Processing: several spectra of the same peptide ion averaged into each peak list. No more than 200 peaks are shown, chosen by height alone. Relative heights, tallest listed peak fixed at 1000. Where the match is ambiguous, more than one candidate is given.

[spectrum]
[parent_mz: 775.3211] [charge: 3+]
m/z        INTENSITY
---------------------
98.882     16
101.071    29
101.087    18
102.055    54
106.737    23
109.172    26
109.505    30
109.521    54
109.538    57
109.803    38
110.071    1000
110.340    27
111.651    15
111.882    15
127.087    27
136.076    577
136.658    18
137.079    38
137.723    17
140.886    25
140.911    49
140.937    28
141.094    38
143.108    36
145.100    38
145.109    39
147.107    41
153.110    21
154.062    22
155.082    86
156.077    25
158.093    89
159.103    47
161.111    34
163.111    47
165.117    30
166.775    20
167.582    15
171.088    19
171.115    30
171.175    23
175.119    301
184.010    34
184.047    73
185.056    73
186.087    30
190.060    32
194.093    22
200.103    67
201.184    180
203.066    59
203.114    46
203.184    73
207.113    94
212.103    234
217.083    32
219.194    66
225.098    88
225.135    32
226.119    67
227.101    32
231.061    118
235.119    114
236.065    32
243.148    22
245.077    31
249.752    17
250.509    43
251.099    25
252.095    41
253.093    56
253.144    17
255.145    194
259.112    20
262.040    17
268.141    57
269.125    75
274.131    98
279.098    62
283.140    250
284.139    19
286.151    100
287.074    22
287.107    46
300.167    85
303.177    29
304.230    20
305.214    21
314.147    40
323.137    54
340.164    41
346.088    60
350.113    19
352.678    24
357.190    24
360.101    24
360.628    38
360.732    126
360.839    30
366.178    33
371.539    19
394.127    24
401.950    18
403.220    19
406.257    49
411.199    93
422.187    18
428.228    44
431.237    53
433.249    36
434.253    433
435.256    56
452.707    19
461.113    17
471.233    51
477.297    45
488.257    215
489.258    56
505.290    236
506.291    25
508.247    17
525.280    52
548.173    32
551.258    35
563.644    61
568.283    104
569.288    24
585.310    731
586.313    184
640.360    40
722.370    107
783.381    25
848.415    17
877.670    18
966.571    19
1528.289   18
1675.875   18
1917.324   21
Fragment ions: [(101.071, "immonium Q"), (102.055, "immonium E"), (110.071, "immonium H"), (127.087, "internal PG-CO"), (136.076, "immonium Y"), (137.079, "immonium Y M+1"), (155.082, "internal PG"), (158.093, "y1-NH3"), (175.119, "y1"), (186.087, "internal GGA"), (200.103, "internal AQ"), (203.066, "internal DD-CO"), (212.103, "internal PGG"), (217.083, "internal DE-CO"), (225.098, "internal DH-CO"), (231.061, "internal DD"), (235.119, "internal HP"), (245.077, "internal DE"), (251.099, "internal YD-CO"), (253.093, "internal DH"), (279.098, "internal YD"), (283.140, "internal PGGA"), (284.139, "internal PGGA M+1"), (286.151, "y2-NH3"), (303.177, "y2"), (305.214, "intact tag"), (314.147, "internal GGAQ"), (346.088, "internal DDD"), (357.190, "y3-NH3"), (360.101, "internal DDE"), (394.127, "internal YDD"), (406.257, "a1"), (411.199, "internal PGGAQ"), (431.237, "y4"), (434.253, "b1"), (435.256, "b1 M+1"), (461.113, "internal DDDD"), (471.233, "y5-NH3"), (477.297, "a2"), (488.257, "y5"), (489.258, "y5 M+1"), (505.290, "b2"), (506.291, "b2 M+1"), (568.283, "y6-NH3"), (569.288, "y6-NH3 M+1"), (585.310, "y6"), (586.313, "y6 M+1"), (640.360, "a3"), (722.370, "y7"), (783.381, "b4")]
Putative peptide: [+304.2054]-EAYDDDDEDDDHPGGAQR
Est. probability: 99%
PTMs: an iTRAQ 8-plex tag on the N-terminus
Formula: C86[13C]7H134N27[15N]O42
Calculated mass: 2322.9416 Da
Residues whose order the peaks leave open: Y3-D4, D5-D11, G15-A16

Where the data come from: The sample originates from Arabidopsis thaliana. Fragment ions were generated by HCD.